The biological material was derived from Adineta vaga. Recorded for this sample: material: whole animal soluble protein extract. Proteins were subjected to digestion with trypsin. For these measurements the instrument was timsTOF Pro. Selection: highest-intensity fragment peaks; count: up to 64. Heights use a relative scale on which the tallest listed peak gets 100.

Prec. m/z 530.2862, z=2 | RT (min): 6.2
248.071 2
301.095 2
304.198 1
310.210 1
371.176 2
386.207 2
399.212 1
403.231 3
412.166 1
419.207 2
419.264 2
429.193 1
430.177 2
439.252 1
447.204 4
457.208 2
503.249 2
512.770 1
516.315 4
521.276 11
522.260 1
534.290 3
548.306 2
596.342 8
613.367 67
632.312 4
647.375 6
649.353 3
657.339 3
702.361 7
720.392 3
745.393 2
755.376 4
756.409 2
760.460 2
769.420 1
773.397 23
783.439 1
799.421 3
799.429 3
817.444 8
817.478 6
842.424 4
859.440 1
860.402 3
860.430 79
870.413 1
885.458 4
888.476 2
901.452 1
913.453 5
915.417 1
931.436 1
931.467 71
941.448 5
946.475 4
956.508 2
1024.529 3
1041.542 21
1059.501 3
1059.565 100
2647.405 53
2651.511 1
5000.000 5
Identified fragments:
y3+: 403.231
y4+: 516.315
y5+: 613.367
y6+: 773.397
y7+: 860.430
y8+: 931.467
b4+: 447.204
b6+: 657.339
b7+: 756.409
b8+: 885.458
y3-NH3+: 386.207
y5-NH3+: 596.342
y7-H2O+: 842.424
y8-H2O+: 913.453
b4-H2O+: 429.193
b4-NH3+: 430.177
a4+: 419.207
p-H2O++: 521.276
p+: 1059.565
int. SC[+57.0215]: 248.071
int. PIV: 310.210
int. C[+57.0215]PI: 371.176
Hits:
* KASC[+57.0215]PIVER, 99%
PTMs: carbamidomethylation on C4
Calculated mass: 1058.5543 Da
Mass error: +3.4 ppm
Share of listed intensity explained: 69%
Bond coverage: 8 of 8
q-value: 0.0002
Order not shown by the fragments: none